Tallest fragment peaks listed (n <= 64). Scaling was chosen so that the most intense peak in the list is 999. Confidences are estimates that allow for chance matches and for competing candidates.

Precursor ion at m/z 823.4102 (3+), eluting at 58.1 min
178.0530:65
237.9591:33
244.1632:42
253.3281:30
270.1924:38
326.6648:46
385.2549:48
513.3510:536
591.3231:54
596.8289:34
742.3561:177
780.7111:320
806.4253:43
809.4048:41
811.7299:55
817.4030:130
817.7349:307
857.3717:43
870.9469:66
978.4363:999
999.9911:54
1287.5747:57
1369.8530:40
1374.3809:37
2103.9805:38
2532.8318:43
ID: AAGGGREEESTLEGERNPDLRPK
Estimated confidence: strong
PTMs: none | Elemental formula: C100H166N34O39 | Matched intensity: 70% | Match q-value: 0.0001
Assigned peaks:
978.4363	b19^2
513.3510	y4
817.7349	p-NH3^3
817.4030	p-H2O^3
870.9469	y15^2
1287.5747	b13
591.3231	y10^2
999.9911	y17^2
806.4253	y14^2
857.3717	b9
244.1632	y2
270.1924	int LR

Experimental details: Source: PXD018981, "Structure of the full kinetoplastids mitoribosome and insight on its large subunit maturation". Species listed for the study: Leishmania tarentolae and Trypanosoma cruzi cruzi. The proteins were cleaved with trypsin. The measurements were made on Q Exactive.